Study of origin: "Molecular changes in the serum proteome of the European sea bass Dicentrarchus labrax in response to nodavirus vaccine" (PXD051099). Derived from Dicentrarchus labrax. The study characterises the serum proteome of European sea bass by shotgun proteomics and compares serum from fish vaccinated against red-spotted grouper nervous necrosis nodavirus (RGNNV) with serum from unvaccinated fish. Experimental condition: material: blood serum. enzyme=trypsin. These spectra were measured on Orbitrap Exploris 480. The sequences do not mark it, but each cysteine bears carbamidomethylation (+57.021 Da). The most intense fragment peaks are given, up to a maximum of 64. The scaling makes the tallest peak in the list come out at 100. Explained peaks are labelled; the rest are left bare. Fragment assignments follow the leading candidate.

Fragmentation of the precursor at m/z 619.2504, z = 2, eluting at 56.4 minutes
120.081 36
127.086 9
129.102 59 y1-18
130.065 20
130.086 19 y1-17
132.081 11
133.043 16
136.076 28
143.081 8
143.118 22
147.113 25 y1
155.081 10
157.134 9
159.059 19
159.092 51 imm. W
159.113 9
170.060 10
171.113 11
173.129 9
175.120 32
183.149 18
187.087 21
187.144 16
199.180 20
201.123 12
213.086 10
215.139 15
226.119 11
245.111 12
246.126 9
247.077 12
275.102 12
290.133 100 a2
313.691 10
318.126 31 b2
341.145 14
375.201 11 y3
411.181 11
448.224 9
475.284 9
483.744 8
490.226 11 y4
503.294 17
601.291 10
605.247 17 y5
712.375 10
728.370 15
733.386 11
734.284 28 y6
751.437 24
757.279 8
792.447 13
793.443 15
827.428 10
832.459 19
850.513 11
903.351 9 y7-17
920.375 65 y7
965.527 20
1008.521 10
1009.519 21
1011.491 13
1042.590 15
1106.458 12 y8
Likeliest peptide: MWWEDDNNK
Estimated confidence: confident
Molecular formula: C54H72N14O18S | Theoretical neutral mass: 1236.4870 Da | Intensity explained: 37% | Bond coverage: 7 of 8 | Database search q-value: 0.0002 | Protein: Ig-like domain-containing protein (A0A8C4IS96) | Taxon: Dicentrarchus labrax | Observed mass: 1236.486 Da